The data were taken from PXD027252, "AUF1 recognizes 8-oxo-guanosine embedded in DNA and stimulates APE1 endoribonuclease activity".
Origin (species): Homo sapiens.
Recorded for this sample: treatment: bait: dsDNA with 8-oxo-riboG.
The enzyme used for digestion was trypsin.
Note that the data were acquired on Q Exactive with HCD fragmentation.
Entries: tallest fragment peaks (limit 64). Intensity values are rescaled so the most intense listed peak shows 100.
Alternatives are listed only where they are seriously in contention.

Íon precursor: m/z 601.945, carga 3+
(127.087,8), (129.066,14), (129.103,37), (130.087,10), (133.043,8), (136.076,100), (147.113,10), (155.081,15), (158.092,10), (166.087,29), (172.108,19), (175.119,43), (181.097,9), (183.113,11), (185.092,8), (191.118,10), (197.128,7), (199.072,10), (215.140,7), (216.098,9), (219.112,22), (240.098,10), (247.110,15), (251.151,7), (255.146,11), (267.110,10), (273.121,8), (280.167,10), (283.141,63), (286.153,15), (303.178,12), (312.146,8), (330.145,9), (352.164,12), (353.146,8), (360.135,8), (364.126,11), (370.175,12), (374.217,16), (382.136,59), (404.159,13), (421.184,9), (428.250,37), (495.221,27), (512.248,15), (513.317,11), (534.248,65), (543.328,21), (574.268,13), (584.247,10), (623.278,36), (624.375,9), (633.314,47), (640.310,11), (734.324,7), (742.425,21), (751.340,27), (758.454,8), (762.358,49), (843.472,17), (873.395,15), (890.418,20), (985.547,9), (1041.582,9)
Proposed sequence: DEHLQQYQEVC[Carbamidomethyl]AQR
Est. probability: 99%
Mods: carbamidomethylation on C11 | Chemical formula: C74H114N24O27S | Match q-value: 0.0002 | Protein's organism: Homo sapiens
Matched peaks:
y1	175.12
y2	303.18
y3	374.22
y4	534.25
y5	633.31
y6	762.36
y7	890.42
b3	382.14
b4	495.22
b5	623.28
b5^2	312.15
b6	751.34
y1-17	158.09
y2-17	286.15
y7-17	873.40
b3-18	364.13
int HL	251.15
int EH	267.11
int C[Carbamidomethyl]AQ	360.14
Imm-C(cam)	133.04
Imm-Y	136.08